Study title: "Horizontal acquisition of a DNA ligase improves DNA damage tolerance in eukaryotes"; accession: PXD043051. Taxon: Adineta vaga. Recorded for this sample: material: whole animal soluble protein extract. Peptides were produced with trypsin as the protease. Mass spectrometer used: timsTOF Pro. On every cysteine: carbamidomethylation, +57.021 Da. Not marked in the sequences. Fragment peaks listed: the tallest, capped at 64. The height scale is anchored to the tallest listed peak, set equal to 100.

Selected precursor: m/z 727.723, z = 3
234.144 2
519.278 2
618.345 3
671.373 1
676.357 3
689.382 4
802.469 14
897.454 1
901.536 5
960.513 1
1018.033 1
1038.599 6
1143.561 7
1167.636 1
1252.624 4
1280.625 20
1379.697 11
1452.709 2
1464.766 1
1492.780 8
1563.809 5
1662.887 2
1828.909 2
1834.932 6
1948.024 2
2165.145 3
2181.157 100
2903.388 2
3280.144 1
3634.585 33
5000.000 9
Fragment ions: 234.144 y(2), 519.278 y(5), 618.345 y(6), 689.382 y(7), 802.469 y(8), 901.536 y(9), 1038.599 y(10), 1167.636 y(11), 1143.561 b(10), 1280.625 b(11), 1379.697 b(12), 1492.780 b(13), 1563.809 b(14), 1662.887 b(15), 1834.932 b(17), 1948.024 b(18), 1018.033 b(19)^2, 671.373 y(7)-H2O, 897.454 b(8)-H2O, 1252.624 a(11), 2181.157 prec
Best candidate: VNDRLETSVEHVLAVGDISK 99%
Modifications: none
Calculated monoisotopic mass: 2180.1437 Da
Bond coverage: 10 of 19
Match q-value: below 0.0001
Measured neutral mass: 2180.147 Da
Order not fixed by the main ion series: V1-V9, G16-D17